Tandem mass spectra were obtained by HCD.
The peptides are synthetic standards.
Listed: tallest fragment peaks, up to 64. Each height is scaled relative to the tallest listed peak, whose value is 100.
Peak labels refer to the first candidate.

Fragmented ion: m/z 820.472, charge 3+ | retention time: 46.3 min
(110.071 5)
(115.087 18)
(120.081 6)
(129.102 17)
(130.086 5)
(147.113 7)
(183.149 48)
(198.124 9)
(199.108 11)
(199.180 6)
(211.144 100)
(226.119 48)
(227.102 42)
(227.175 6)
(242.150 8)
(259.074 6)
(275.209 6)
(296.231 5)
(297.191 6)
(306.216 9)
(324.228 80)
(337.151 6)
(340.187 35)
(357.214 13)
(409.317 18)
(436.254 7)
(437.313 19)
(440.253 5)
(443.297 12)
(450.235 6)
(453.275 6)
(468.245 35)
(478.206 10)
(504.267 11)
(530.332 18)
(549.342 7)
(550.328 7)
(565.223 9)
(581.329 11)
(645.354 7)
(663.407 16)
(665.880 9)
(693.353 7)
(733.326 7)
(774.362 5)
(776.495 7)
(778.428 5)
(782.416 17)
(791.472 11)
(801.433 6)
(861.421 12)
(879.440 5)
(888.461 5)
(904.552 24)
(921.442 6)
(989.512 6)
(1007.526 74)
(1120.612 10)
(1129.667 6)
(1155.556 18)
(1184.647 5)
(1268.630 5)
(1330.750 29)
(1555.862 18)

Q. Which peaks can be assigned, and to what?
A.
147.11,y(1) +K
275.21,y(2) +K
443.30,y(4) +PA
530.33,y(5) +S
645.35,y(6) +D
782.42,y(7) +H
1007.53,y(9) +PQ
504.27,y(9)++
1120.61,y(10) +L
1330.75,y(12) +PL
665.88,y(12)++
1555.86,y(14) +PQ
778.43,y(14)++
211.14,b(2) +LP
324.23,b(3) +L
437.31,b(4) +L
663.41,b(6) +PE
776.50,b(7) +L
904.55,b(8) +Q
1129.67,b(10) +PQ
129.10,y(1)-H2O
130.09,y(1)-NH3
989.51,y(9)-H2O
306.22,b(3)-H2O
183.15,a(2)
296.23,a(3)
409.32,a(4)
198.12,internal QP-CO
199.11,internal PE-CO
199.18,internal LL-CO
226.12,internal QP
227.10,internal PE
227.18,internal LL
242.15,internal LQ
297.19,internal PAK
340.19,internal LPE
436.25,internal PQPL
453.28,internal LLPE
468.25,internal PELQ
478.21,internal PQHD
549.34,internal PQPLL
550.33,internal PLLPE
693.35,internal PELQPQ
110.07,H immonium

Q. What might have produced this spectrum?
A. LPLLPELQPQPLLPQHDSPAKK
ID confidence: confident, 99%

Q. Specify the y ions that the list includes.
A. y1, y2, y4, y5, y6, y7, y9, y10, y12 and y14.

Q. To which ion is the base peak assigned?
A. m/z 211.144 is labelled b(2), which refers to the first 2 residues (LP), charge 1+.

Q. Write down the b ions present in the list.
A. b2, b3, b4, b6, b7, b8 and b10.